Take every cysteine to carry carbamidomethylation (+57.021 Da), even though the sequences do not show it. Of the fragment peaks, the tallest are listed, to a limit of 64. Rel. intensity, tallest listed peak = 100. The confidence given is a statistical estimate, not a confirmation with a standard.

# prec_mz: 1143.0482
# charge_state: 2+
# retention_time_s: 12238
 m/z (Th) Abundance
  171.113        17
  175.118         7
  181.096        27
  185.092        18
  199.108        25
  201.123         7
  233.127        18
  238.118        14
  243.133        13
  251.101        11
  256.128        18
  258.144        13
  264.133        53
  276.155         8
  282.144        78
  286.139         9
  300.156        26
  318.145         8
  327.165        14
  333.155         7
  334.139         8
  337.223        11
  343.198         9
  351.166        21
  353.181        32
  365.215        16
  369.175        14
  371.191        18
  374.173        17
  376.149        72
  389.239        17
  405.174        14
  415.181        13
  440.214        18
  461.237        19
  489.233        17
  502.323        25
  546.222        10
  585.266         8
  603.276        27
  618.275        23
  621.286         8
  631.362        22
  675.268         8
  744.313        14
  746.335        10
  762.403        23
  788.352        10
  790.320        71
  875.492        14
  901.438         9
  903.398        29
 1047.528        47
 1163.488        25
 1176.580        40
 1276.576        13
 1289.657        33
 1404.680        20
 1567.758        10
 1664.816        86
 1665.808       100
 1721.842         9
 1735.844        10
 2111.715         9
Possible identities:
  YSPTTAPYDIEGDIMELLEK (0.99)
Error: -0.1 ppm
Matched intensity: 55%
Bond coverage: 14 of 19
Order not shown by the fragments: Y1-S2, P3-T5, G12-D13, E19-K20
What each peak is: 251.101: b2, 258.144: y2-H2O, 276.155: y2, 282.144: PTT-H2O internal, 286.139: SPT internal, 300.156: PTT internal, 371.191: PTTA internal, 374.173: IME internal, 376.149: PYD internal, 389.239: y3, 415.181: DIEG internal, 489.233: PYDI internal, 502.323: y4, 603.276: b6-H2O, 618.275: PYDIE internal, 621.286: b6, 631.362: y5, 762.403: y6, 875.492: y7, 1047.528: y9, 1176.580: y10, 1289.657: y11, 1404.680: y12, 1567.758: y13, 1664.816: y14, 1665.808: y14 iso1, 1735.844: y15

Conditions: Sample from Schistosoma mansoni. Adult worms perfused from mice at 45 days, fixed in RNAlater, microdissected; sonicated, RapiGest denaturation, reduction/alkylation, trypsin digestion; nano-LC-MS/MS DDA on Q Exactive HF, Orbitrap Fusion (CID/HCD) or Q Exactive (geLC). Experimental condition: material: male head; time: adult, 45 days after mouse infection; sex: male. Digestion of the proteins employed trypsin.